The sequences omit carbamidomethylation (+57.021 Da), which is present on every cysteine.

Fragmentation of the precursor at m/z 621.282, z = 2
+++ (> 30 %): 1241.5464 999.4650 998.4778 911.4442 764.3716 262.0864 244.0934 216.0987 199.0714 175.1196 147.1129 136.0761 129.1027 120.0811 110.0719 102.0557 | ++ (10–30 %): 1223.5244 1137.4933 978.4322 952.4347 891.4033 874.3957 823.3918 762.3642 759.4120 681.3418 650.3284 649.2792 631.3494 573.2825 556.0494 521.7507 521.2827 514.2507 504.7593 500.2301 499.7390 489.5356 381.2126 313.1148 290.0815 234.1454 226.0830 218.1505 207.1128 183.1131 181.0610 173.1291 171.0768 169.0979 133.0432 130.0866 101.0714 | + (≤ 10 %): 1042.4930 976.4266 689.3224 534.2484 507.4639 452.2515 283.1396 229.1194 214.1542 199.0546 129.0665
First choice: NESFNESMKR
Confidence: 99%
Modifications: none
Elemental formula: C50H80N16O19S
Calculated mass: 1240.5506 Da
Matched intensity: 37%
Protein: Paraflagellar rod component (Tb10.6k15.1510, Q38A81)
Stretches of unproven order: N1-E2, S7-K9
Fragment ions: E immonium at 102.0557, F immonium at 120.0811, y(1) at 175.1196, a(2) at 216.0987, b(2)-H2O at 226.0830, b(2) at 244.0934, b(3)-H2O at 313.1148, y(8)^2 at 499.7390, y(4) at 521.2827, y(5) at 650.3284, y(6) at 764.3716, y(7) at 911.4442, y(8) at 998.4778

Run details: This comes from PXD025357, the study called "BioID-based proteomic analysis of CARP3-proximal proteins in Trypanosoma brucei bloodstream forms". The sample comes from Trypanosoma brucei. Recorded for this sample: material: cells; time: bloodstream form. Protease for the digest: trypsin. Measured on Q Exactive. These are deconvoluted peaks, so an ion of higher charge, the precursor included, can appear at its 1+ m/z.